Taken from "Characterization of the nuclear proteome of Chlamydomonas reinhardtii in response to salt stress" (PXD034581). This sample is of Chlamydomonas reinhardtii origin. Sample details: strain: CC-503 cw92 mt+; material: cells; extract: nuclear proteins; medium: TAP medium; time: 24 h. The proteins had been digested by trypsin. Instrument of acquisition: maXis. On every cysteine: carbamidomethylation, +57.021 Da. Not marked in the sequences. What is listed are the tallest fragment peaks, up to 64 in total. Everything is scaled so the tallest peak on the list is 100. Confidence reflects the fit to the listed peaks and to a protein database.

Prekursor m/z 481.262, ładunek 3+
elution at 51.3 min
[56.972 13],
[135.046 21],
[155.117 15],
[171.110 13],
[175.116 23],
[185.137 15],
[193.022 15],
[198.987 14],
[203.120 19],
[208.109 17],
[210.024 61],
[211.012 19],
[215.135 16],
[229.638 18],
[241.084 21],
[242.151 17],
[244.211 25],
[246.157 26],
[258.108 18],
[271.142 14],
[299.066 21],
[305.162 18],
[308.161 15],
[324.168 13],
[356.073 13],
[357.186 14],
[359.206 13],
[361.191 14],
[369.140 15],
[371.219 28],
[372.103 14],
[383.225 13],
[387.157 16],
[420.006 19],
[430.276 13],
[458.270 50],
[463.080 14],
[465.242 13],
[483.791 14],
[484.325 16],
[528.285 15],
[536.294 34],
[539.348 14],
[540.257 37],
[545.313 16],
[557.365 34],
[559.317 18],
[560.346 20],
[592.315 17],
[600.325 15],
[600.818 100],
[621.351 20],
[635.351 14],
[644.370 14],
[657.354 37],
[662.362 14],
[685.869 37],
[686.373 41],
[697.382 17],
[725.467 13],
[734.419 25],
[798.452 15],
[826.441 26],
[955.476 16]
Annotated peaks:
- y1 +R, 175.116
- y2 +A, 246.157
- y5 +GLE, 545.313
- y9(2+), 536.294
- y10(2+) +E, 600.818
- y11(2+) +L, 657.354
- y12(2+) +G, 685.869
- b3 +AGL, 242.151
- y3-18, 357.186
- y5-17, 528.285
- y10-17(2+), 592.315
- y12(2+) isotope, 686.373
Hits:
1) AGLEEQIRGLEAR (0.99)
Modifications: none | Molecular formula: C60H104N20O21 | Calculated mass: 1440.7685 Da | Bond coverage: 7 of 12 | Protein: GRIP domain-containing protein (CHLRE_05g236050v5, A0A2K3DSS4) | Protein positions: 3668-3680 | Protein's organism: Chlamydomonas reinhardtii | Neutral mass: 1440.764 Da